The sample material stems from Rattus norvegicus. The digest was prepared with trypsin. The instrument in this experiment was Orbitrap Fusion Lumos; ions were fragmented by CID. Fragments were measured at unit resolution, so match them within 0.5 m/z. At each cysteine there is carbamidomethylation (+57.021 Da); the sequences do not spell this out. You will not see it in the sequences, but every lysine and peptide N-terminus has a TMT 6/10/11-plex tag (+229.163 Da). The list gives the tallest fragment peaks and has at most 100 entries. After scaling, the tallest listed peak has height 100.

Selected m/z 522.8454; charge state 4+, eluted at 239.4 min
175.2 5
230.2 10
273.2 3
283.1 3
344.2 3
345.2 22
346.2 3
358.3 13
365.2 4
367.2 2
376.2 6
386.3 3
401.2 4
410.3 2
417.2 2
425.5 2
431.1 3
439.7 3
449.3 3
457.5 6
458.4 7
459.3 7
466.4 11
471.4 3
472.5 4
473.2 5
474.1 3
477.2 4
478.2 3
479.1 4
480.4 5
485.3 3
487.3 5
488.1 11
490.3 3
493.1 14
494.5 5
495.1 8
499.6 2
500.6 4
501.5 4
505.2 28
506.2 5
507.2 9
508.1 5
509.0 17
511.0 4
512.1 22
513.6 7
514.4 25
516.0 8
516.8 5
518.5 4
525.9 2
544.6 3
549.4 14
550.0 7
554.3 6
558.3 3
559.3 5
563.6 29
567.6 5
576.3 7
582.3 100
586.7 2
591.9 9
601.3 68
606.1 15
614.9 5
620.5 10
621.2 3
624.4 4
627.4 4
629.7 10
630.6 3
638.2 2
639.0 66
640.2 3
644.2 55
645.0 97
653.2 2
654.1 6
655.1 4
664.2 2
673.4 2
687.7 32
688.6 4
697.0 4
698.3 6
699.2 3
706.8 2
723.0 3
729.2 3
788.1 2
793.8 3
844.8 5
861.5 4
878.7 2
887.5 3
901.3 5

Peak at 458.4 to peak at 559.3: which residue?
That is a gap of 100.9, so it matches threonine (T) (residue mass 101.0).

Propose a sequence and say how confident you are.
DITRYLIKLLLLR
Match confidence: 0.99

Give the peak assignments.
y1 175.2, b1 345.2, b4^2 358.3, y3 401.2, b2 458.4, b8^3 or b6-17^2 488.1, y6^2 493.1, y4 514.4, y7^2 549.4, b3 559.3, b10^3 563.6, y12^3 582.3, b11^3 601.3, y8^2 606.1, y5 627.4, b12^3 639.0, y9^2 687.7

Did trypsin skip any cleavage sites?
n = 2; after R4 and K8.

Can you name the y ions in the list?
y1, y3, y4, y5, y6, y7, y8, y9 and y12.